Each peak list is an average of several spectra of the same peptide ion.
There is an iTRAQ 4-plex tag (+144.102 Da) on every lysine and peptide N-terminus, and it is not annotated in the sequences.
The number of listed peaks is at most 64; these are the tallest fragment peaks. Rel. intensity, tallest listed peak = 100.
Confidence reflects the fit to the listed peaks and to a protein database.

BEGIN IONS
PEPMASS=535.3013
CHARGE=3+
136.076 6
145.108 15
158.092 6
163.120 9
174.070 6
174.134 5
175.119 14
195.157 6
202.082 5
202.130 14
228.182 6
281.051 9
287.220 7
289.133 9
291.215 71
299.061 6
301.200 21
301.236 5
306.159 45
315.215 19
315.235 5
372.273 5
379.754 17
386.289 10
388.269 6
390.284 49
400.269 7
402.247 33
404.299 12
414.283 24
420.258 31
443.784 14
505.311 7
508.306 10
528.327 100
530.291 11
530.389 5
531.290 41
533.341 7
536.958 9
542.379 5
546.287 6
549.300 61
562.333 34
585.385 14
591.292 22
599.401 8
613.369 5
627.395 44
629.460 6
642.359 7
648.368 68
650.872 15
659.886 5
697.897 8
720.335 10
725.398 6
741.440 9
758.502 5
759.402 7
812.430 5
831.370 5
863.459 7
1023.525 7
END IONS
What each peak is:
mz,ion
291.22,y_1 +K
420.26,y_2 +E
549.30,y_3 +E
648.37,y_4 +V
863.46,y_6 +SQ
202.13,b_1 +G
315.22,b_2 +I
414.28,b_3 +V
528.33,b_4 +N
627.40,b_5 +V
741.44,b_6 +N
402.25,y_2-H2O
531.29,y_3-H2O
759.40,y_5-NH3
174.13,a_1
287.22,a_2
386.29,a_3
599.40,a_5
202.08,internal NS
145.11,whole tag
Proposed peptide: GIVNVNSQVEEK
Confidence in the match: 0.99
Also possible: none
Calculated mass: 1602.8821 Da; Share of listed intensity explained: 55%; Residues whose order the peaks leave open: S7-Q8

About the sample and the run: The sample is from Plasmodium falciparum. Ions fragmented via HCD.